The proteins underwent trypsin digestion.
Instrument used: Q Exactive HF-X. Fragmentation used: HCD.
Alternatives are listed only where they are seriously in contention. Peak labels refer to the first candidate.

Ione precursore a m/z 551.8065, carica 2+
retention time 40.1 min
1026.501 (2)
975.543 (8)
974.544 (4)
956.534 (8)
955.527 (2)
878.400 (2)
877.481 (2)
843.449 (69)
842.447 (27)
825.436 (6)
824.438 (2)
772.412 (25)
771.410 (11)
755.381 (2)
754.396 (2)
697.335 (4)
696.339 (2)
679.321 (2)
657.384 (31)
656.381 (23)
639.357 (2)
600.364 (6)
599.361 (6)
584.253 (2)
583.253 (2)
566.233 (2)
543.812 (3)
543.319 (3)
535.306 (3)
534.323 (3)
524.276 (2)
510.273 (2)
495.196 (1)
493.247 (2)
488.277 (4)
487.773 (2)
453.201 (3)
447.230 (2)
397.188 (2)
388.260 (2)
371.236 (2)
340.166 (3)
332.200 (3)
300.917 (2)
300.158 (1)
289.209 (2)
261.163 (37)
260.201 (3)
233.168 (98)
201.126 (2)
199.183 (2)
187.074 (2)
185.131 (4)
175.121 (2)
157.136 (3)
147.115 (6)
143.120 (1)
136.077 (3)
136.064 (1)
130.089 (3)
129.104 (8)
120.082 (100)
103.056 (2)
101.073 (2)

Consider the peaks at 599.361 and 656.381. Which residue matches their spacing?
The gap is 57.020, which matches glycine (G), residue mass 57.021.

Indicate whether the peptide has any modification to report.
No.

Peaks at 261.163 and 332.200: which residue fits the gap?
The separation is 71.037, consistent with alanine (A) at residue mass 71.037.

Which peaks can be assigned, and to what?
147.115 y(1) +K; 260.201 y(2) +L; 388.260 y(3) +Q; 599.361 y(5) +PN; 656.381 y(6) +G; 771.410 y(7) +D; 842.447 y(8) +A; 955.527 y(9) +L; 261.163 b(2) +FL; 332.200 b(3) +A; 447.230 b(4) +D; 129.104 y(1)-H2O; 130.089 y(1)-NH3; 371.236 y(3)-NH3; 639.357 y(6)-NH3; 824.438 y(8)-H2O; 697.335 b(7)-H2O; 233.168 a(2); 157.136 int(LA-CO); 185.131 int(LA); 187.074 int(AD); 300.158 int(LAD); 340.166 int(PNQ); 397.188 int(GPNQ); 101.073 immonium Q; 120.082 immonium F

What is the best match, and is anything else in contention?
FLADGPNQLK, secure, 99%

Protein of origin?
P-type Ca(2+) transporter (KII88_09400, A0AB35G163, Leuconostoc gelidum), residues 35 to 44 (other genes whose proteins hold it: 2).